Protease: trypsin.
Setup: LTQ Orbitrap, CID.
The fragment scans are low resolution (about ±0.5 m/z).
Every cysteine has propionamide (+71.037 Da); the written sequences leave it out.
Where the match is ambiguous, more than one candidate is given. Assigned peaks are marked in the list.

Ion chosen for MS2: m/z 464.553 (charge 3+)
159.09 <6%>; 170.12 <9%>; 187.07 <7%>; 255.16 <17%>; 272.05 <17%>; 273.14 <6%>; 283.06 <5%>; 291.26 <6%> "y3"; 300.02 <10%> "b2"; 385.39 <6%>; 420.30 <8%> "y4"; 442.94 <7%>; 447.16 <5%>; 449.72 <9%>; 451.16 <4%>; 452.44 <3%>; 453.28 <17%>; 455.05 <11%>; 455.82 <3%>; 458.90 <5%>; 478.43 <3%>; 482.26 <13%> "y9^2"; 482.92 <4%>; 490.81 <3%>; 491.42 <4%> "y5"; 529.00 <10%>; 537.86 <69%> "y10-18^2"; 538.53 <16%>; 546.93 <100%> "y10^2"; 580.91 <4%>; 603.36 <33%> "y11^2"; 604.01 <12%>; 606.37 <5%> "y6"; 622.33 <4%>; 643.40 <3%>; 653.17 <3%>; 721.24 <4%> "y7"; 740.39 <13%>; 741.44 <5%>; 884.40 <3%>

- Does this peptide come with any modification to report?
  None.

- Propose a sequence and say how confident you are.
  WIENKDDAEGSK - 99%

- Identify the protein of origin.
  Pyruvate:ferredoxin oxidoreductase (nifJ, A0A4P9C5U9), residues 913 to 924.

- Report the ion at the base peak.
  At m/z 546.93: y10^2, corresponding to the last 10 residues (ENKDDAEGSK), charge 2+.

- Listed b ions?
  b2.